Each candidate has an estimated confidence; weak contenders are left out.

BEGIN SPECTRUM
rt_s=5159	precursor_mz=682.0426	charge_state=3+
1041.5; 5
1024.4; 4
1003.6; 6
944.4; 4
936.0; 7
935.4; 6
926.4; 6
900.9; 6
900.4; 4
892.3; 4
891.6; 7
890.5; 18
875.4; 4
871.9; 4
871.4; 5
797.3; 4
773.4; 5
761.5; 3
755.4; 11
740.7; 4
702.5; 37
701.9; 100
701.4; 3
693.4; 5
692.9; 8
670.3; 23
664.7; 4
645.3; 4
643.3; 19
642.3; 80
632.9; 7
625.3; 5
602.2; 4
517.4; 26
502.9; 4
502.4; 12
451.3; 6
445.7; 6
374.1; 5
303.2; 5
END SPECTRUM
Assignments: 701.9: b10++ | 642.3: y5 | 517.4: b2 | 643.3: y5 isotope | 890.5: b5 | 502.4: b6++ | 755.4: y6 | 692.9: b10-H2O++ | 891.6: b5 isotope | 926.4: y8 | 1003.6: b6 | 625.3: y5-NH3 | 1041.5: y9 | 303.2: y2 | 645.3: b9++ | 1024.4: y9-NH3 | 761.5: b4
Top candidate: [TMTpro]-LVPFEIDGNLPNQQR [very strong]
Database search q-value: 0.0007; From protein: Putative sialidase (KY5_7050c, A0A291QKH3); Residues: 93-107; Taxon: Streptomyces formicae; Peptide ends: one end was not made by the enzyme

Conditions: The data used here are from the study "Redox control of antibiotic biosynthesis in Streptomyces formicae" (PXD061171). Species of origin: Streptomyces formicae. Proteins were proteolysed with trypsin. The fragmentation method was CID, and the measurements were made on Orbitrap Eclipse. Fragments were measured at unit resolution, so match them within 0.5 m/z.